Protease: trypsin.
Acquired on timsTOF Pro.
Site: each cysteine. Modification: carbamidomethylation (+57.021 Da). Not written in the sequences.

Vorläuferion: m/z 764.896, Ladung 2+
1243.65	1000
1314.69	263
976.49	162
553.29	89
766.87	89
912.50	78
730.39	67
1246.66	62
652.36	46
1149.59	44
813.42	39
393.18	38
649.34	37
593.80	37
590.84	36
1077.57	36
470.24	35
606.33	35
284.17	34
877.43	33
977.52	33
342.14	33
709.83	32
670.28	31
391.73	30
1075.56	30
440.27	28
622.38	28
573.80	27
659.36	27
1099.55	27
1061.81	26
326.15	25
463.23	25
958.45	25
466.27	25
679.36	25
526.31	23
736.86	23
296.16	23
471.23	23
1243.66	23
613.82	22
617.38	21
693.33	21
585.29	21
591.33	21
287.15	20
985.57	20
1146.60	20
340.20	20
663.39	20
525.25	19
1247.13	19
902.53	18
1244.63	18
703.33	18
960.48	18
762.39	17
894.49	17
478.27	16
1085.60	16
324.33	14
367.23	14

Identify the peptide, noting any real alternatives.
DVAPAVVM(+15.99)FLGEHK
Assignment confidence: confident, 99%

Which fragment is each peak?
y2 = 284.17, y4 = 470.24, y6 = 730.39, y7 = 877.43, y8 = 976.49, y9 = 1075.56, y10 = 1146.60, y10^2 = 573.80, y11 = 1243.65, y12 = 1314.69, b6 = 553.29, b7 = 652.36, y8-CH4SO = 912.50, y11-NH3^2 = 613.82, y12-NH3^2 = 649.34

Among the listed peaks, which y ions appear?
y2, y4, y6, y7, y8, y9, y10, y11 and y12.

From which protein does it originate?
Outer membrane protein beta-barrel domain-containing protein (Fjoh_1311, A5FKD0), residues 136 to 149.

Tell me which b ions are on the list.
b6 and b7.